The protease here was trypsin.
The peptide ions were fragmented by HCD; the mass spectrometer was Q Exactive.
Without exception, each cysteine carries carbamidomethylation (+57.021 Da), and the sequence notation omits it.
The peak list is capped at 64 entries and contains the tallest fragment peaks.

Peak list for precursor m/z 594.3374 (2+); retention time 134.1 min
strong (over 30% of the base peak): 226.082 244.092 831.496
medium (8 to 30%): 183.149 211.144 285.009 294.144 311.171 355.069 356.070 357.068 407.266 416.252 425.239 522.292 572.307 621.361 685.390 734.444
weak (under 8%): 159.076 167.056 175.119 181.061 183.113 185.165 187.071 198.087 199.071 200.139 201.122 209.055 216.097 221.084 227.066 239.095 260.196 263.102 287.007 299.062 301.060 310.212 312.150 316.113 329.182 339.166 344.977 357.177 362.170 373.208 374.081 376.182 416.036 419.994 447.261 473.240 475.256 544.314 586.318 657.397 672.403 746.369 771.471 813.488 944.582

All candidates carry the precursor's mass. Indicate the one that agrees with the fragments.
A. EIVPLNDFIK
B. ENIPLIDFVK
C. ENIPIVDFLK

C, ENIPIVDFLK. The b and y ion matches total 3 for A, 7 for B and 10 for C.

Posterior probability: 99%
Annotated peaks: 183.149 -> internal IP-CO, 211.144 -> internal IP, 216.097 -> a(2), 226.082 -> b(2)-H2O, 227.066 -> b(2)-NH3, 244.092 -> b(2), 260.196 -> y(2), 263.102 -> internal DF, 310.212 -> internal PIV, 329.182 -> a(3), 339.166 -> b(3)-H2O, 357.177 -> b(3), 362.170 -> internal VDF, 407.266 -> y(3), 416.252 -> y(7)++, 425.239 -> internal PIVD, 475.256 -> internal IVDF, 522.292 -> y(4), 572.307 -> internal PIVDF, 621.361 -> y(5), 685.390 -> internal PIVDFL, 734.444 -> y(6), 813.488 -> y(7)-H2O, 831.496 -> y(7), 944.582 -> y(8)